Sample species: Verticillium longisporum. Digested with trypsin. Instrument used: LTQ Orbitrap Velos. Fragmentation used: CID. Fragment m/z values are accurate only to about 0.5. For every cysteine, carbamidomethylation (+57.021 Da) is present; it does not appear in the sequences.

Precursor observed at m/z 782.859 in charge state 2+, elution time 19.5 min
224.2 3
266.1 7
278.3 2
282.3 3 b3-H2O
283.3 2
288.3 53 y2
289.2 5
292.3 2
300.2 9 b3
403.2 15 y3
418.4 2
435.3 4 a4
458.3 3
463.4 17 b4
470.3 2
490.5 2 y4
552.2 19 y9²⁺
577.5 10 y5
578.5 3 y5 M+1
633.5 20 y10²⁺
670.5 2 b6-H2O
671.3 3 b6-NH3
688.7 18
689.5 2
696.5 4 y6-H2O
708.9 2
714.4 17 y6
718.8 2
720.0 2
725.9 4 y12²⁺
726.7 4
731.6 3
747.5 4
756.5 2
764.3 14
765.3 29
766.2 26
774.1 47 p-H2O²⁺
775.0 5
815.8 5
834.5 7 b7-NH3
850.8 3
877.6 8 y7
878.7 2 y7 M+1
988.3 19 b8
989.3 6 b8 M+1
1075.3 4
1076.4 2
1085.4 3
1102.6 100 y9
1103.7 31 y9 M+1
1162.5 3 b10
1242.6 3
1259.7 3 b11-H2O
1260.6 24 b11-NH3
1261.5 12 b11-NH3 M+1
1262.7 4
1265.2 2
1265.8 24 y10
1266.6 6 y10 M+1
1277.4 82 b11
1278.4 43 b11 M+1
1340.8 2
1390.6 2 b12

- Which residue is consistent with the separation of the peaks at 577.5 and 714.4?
  It works out to 136.9, which fits histidine (H) (residue mass 137.1).

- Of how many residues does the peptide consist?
  Number of residues: 13.

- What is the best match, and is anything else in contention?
  NGQYPQYHSSDIR (99%)

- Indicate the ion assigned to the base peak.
  That's y9 at m/z 1102.6, in other words the last 9 residues (PQYHSSDIR), charge 1+.